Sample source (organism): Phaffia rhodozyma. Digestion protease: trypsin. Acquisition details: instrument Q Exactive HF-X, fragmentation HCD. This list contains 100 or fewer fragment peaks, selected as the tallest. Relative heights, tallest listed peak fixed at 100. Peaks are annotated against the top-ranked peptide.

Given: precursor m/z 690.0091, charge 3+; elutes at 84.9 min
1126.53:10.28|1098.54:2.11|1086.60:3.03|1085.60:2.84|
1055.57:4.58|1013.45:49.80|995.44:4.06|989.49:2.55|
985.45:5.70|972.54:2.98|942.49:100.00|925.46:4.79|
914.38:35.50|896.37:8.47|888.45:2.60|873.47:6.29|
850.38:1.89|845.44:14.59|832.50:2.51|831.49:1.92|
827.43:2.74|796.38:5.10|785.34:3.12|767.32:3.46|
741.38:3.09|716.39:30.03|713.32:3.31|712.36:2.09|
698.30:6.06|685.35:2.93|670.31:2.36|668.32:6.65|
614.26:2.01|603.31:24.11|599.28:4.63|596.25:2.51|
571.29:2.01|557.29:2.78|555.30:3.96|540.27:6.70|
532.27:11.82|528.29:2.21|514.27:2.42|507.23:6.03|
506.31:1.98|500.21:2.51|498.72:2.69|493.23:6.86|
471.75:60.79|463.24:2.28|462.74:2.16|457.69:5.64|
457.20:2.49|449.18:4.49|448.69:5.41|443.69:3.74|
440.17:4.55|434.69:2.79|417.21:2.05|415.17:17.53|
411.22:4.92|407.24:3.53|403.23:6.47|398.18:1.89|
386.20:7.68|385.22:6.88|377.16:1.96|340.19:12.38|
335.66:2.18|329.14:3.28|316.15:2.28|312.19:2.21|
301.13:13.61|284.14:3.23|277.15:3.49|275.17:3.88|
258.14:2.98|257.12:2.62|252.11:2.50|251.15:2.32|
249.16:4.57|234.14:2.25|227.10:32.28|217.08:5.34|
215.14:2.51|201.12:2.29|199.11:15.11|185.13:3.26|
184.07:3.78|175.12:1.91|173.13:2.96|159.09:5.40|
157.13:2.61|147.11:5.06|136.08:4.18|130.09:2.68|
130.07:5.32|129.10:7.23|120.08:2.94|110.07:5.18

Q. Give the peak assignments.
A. 110.07 is imm(H); 129.10 is y1-H2O; 130.09 is y1-NH3; 136.08 is imm(Y); 147.11 is y1; 157.13 is int IA-CO; 159.09 is imm(W); 185.13 is int IA; 199.11 is int PE-CO; 217.08 is int SE; 227.10 is int PE; 252.11 is int HN; 257.12 is int QQ; 258.14 is y2-NH3; 275.17 is y2; 284.14 is int PW; 301.13 is b2; 316.15 is int SEV; 329.14 is int AEQ; 340.19 is int IPE; 385.22 is y3-H2O; 386.20 is y3-NH3; 398.18 is int NPW; 403.23 is y3; 411.22 is int PEIA; 415.17 is b3; 448.69 is b7-H2O²⁺; 449.18 is b7-NH3²⁺; 457.20 is int AEQQ; 457.69 is b7²⁺; 462.74 is y8-H2O²⁺; 463.24 is y8-NH3²⁺; 471.75 is y8²⁺; 498.72 is b8-NH3²⁺; 500.21 is int PWSE; 507.23 is b8²⁺; 528.29 is y9²⁺; 532.27 is y4; 540.27 is int PEIAE; 599.28 is int PWSEV; 603.31 is y5; 668.32 is int PEIAEQ; 670.31 is a5; 698.30 is b5; 712.36 is int PWSEVI; 716.39 is y6; 767.32 is b6-H2O; 785.34 is b6; 827.43 is y14²⁺; 845.44 is y7; 896.37 is b7-H2O; 914.38 is b7; 925.46 is y8-NH3; 942.49 is y8; 985.45 is a8; 995.44 is b8-H2O; 1013.45 is b8; 1055.57 is y9; 1098.54 is a9; 1126.53 is b9

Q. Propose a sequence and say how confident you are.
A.
- YHNPWSEVIPEIAEQQK | secure, 99%

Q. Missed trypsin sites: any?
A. Zero missed sites.

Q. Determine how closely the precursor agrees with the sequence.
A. Taking 690.0093 as the calculated m/z, the error equals -0.3 ppm.

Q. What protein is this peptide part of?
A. Cytochrome c oxidase, subunit Vb/COX4 (A0A0F7SPJ0), residues 154 to 170.

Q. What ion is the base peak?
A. The identity of the m/z 942.49 peak is y8: the last 8 residues (PEIAEQQK), charge 1+.